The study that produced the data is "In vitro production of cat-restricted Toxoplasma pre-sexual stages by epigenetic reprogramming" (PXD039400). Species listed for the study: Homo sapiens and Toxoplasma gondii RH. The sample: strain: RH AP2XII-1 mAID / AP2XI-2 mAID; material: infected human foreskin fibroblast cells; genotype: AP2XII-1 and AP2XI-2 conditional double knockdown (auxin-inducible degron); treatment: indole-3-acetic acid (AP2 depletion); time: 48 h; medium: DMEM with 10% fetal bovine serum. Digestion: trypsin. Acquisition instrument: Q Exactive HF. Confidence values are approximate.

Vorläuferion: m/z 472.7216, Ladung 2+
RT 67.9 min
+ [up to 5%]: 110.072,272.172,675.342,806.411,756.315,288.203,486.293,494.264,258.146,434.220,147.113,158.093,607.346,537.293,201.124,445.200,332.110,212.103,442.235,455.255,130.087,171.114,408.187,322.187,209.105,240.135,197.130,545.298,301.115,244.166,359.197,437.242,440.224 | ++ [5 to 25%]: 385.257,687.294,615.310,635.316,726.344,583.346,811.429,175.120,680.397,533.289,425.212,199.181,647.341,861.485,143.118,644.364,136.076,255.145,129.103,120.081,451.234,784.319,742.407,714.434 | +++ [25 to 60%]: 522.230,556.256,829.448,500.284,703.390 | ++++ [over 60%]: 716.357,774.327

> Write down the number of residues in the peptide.
Its length is 8 residues.

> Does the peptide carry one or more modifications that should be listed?
No, none to report.

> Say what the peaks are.
175.120  y1 +R
425.212  y3 +SY
556.256  y4 +M
687.294  y5 +M
774.327  y6 +S
171.114  b2 +GL
258.146  b3 +S
158.093  y1-NH3
408.187  y3-NH3
756.315  y6-H2O
240.135  b3-H2O
143.118  a2
136.076  imm Y

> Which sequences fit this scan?
GLSMMSYR 99%
Probably mixed in: RSYDIPPPPLEK (3+), giving y1 147.113, y4 486.293, b4 522.230, y5 583.346, b5 635.316, y6 680.397